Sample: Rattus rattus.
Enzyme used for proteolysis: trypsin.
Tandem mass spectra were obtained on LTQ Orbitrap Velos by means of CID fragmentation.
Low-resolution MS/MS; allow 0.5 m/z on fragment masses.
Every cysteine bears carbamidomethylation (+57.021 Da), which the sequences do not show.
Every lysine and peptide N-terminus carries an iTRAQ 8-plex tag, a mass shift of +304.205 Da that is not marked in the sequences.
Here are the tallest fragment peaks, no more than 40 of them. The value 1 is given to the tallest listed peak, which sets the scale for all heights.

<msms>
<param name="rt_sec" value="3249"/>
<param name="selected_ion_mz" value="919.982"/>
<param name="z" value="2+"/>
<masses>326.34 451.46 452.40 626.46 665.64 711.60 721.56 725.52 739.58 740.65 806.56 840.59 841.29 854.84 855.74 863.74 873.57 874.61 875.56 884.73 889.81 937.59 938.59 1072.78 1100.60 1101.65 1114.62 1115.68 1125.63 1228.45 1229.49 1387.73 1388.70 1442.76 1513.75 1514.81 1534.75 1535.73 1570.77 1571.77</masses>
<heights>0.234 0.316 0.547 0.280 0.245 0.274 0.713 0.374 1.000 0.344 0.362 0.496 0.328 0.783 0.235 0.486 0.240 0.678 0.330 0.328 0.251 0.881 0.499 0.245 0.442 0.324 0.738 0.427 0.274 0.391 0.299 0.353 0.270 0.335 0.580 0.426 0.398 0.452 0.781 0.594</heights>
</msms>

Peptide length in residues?
The peptide has 14 residues.

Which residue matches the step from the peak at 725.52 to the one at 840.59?
A gap of 115.07 fits aspartate (D), residue mass 115.03.

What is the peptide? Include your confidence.
FSSLYPDNTLAGHI
Reliability: 0.99

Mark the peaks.
ion	m/z
y3	326.34
b1	452.40
b3	626.46
a4	711.60
b4-H2O	721.56
y7	725.52
b4	739.58
b4 13C	740.65
y8	840.59
y9	937.59
y9 13C	938.59
y10	1100.60
y10 13C	1101.65
b7	1114.62
b7 13C	1115.68
y13	1387.73
y13 13C	1388.70
b10	1442.76
b11	1513.75
b11 13C	1514.81
b12	1570.77
b12 13C	1571.77

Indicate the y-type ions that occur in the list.
y3, y7, y8, y9, y10 and y13.

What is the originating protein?
Lanosterol synthase (Lss, P48450, Rattus norvegicus), residues 720 to 733.

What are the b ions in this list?
b1, b3, b4, b7, b10, b11 and b12.

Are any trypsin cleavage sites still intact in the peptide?
None.